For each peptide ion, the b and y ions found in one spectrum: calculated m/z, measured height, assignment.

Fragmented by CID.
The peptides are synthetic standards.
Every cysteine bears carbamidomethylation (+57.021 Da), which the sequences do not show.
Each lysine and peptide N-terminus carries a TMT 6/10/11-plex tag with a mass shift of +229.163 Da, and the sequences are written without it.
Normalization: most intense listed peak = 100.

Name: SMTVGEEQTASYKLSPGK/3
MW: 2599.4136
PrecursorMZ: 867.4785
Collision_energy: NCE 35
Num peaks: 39
317.202 8 b1
376.276 18 y1
433.297 7 y2
448.243 10 b2
530.350 74 y3
544.366 14 y6^2+
549.290 24 b3
617.382 58 y4
625.897 16 y7^2+
648.359 23 b4
669.413 21 y8^2+
704.932 11 y9^2+
705.380 18 b5
730.466 37 y5
755.456 16 y10^2+
819.485 26 y11^2+
834.423 45 b6
884.006 17 y12^2+
935.985 100 b13^2+
948.528 8 y13^2+
963.465 20 b7
977.038 36 y14^2+
992.527 75 b14^2+
1026.573 40 y15^2+
1036.043 93 b15^2+
1077.096 14 y16^2+
1084.569 2 b16^2+
1087.724 12 y6
1091.524 14 b8
1113.080 7 b17^2+
1142.617 18 y17^2+
1192.572 7 b9
1250.787 6 y7
1263.609 9 b10
1337.819 11 y8
1350.641 6 b11
1408.856 4 y9
1509.904 3 y10
1513.704 3 b12

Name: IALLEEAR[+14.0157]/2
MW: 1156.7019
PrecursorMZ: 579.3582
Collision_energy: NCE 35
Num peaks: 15
189.135 10 y1
260.172 65 y2
316.174 2 y5^2+
343.254 21 b1
389.214 17 y3
414.291 15 b2
518.257 4 y4
527.375 23 b3
631.341 10 y5
640.460 19 b4
744.425 12 y6
769.502 43 b5
815.462 44 y7
898.545 100 b6
969.582 26 b7

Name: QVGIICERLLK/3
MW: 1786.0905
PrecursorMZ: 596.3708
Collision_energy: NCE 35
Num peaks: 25
301.726 2 y3^2+
358.229 27 b1
376.276 48 y1
379.776 31 y4^2+
444.297 13 y5^2+
457.297 12 b2
489.360 44 y2
514.319 16 b3
524.313 8 y6^2+
580.855 15 y7^2+
602.444 22 y3
627.403 38 b4
637.397 5 y8^2+
649.876 12 b9^2+
665.908 50 y9^2+
706.418 19 b10^2+
715.442 100 y10^2+
740.487 29 b5
758.545 4 y4
887.588 2 y5
900.517 9 b6
1029.560 16 b7
1047.618 4 y6
1160.702 2 y7
1273.786 2 y8

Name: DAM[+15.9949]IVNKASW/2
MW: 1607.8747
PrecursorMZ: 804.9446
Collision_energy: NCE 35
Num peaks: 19
345.197 45 b1
416.234 21 b2
417.737 3 y5^2+
563.270 15 b3
597.331 1 y8^2+
623.865 49 b7^2+
659.384 100 b8^2+
676.354 17 b4
702.900 62 b9^2+
720.424 16 y4
775.422 45 b5
834.467 41 y5
889.465 9 b6
933.536 34 y6
1046.620 16 y7
1193.655 8 y8
1246.723 2 b7
1264.692 21 y9
1317.760 2 b8

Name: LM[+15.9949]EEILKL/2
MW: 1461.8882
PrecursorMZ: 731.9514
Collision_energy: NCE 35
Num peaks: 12
343.254 23 b1
358.268 2 y4^2+
489.360 10 y2
490.290 23 b2
560.828 28 y7^2+
602.444 6 y3
619.332 8 b3
666.404 100 b7^2+
715.528 11 y4
973.613 23 y6
974.543 18 b6
1120.649 47 y7

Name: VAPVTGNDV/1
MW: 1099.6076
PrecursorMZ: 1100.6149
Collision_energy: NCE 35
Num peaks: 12
329.239 34 b1
400.276 100 b2
497.328 14 b3
505.225 33 y5
596.397 70 b4
604.294 2 y6
697.445 32 b5
701.346 79 y7
754.466 20 b6
772.384 58 y8
868.509 28 b7
983.536 66 b8

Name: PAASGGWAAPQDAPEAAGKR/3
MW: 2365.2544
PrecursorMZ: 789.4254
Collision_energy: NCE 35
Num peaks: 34
366.240 9 y5^2+
398.260 4 b2
430.761 1 y6^2+
469.297 6 b3
479.288 9 y7^2+
514.806 100 y8^2+
556.329 4 b4
572.320 3 y9^2+
589.398 2 y3
613.351 3 b5
660.435 2 y4
670.372 7 b6
684.875 42 y11^2+
720.394 10 y12^2+
731.473 3 y5
755.912 9 y13^2+
848.952 3 y14^2+
856.451 8 b7
860.515 2 y6
877.463 3 y15^2+
905.974 6 y16^2+
927.489 12 b8
949.490 10 y17^2+
957.568 13 y7
985.008 6 y18^2+
998.526 31 b9
1028.605 8 y8
1096.579 7 b19^2+
1143.632 3 y9
1338.664 23 b12
1368.743 10 y11
1409.701 3 b13
1439.780 1 y12
1635.797 1 b15

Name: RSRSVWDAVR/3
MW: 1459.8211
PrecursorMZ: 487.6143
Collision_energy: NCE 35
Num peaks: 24
173.116 1 y3^2+
175.119 30 y1
230.629 9 y4^2+
237.155 1 b2^2+
274.187 1 y2
315.206 19 b3^2+
323.669 5 y5^2+
345.224 96 y3
358.722 5 b4^2+
373.203 15 y6^2+
386.271 8 b1
408.256 5 b5^2+
416.719 2 y7^2+
460.251 10 y4
501.296 9 b6^2+
538.286 14 y9^2+
558.809 100 b7^2+
594.328 29 b8^2+
629.404 6 b3
643.862 53 b9^2+
646.331 9 y5
745.399 7 y6
815.505 4 b5
832.431 9 y7

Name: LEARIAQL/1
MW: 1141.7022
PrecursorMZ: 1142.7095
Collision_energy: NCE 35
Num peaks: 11
343.254 2 b1
444.282 3 y4
472.297 11 b2
543.334 7 b3
600.383 8 y5
671.420 100 y6
699.435 24 b4
800.462 4 y7
812.519 13 b5
883.556 28 b6
1011.615 94 b7